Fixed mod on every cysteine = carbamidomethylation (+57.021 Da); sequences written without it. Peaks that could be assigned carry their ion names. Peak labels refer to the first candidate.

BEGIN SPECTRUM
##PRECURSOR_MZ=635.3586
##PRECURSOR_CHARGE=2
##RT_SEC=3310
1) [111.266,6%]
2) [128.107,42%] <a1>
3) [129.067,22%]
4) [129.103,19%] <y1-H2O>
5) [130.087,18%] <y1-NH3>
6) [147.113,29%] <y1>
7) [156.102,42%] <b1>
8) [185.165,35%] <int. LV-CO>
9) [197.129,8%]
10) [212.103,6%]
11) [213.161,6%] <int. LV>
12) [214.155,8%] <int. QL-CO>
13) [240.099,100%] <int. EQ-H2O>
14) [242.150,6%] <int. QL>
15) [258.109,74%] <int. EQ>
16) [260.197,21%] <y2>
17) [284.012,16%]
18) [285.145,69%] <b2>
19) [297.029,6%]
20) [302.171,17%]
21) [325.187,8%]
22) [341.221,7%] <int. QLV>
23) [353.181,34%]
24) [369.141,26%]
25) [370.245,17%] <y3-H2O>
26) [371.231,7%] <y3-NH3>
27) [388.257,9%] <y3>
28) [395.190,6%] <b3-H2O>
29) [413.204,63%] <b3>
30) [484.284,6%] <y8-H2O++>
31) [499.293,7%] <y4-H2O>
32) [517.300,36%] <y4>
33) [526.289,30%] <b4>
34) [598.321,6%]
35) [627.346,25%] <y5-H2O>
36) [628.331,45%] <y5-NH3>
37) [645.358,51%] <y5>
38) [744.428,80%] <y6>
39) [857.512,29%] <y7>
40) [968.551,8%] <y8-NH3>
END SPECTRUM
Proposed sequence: [+42.0106]-LEQLVQEQLK, probability 99%
Elemental formula: C56H96N14O19 | Source protein: Bcl-2-like protein 12 (BCL2L12, Q9HB09) | Protein's organism: Homo sapiens | Neutral mass: 1268.703 Da

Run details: The sample was taken from Homo sapiens. The peptides come from proteins digested with trypsin. Fragmentation technique: HCD.